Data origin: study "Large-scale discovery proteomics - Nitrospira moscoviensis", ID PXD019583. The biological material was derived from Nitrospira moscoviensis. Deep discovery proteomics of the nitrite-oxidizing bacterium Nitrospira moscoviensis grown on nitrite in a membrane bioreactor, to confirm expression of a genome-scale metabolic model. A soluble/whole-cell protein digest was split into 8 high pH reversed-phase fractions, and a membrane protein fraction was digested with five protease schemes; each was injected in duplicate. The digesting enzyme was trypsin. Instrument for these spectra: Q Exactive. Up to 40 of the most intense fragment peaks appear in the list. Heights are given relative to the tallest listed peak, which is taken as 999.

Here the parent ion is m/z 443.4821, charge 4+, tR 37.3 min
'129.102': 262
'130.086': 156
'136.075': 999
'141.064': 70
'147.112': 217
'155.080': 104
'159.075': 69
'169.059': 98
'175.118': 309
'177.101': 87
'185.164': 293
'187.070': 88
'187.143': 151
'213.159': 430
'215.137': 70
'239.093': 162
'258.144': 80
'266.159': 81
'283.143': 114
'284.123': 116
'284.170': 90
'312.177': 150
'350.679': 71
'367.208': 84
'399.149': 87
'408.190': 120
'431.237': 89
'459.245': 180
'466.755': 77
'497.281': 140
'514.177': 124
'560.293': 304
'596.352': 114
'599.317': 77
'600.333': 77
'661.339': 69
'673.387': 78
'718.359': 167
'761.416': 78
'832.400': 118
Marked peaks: {"y1": 147.112, "y2": 284.170, "y5": 497.281, "y6": 596.352, "y7^2": 367.208, "y9^2": 431.237, "y10^2": 466.755, "b2": 213.159, "y1-H2O": 129.102, "y1-NH3": 130.086, "y2-H2O": 266.159, "a2": 185.164, "int. PGE": 284.123, "int. PGED": 399.149, "int. PGEDD": 514.177}
Peptide matches:
#1 VLIPGEDDAGAHVGGVHK (90%)
PTMs: none; Formula: C77H123N23O25; Theoretical neutral mass: 1769.9060 Da; Intensity explained: 38%; Backbone bonds with an ion: 8 of 17; Taxon: Nitrospira moscoviensis; Measured neutral mass: 1769.899 Da; Stretches of unproven order: V1-L2, I3-D8, G10-A11, G14-V16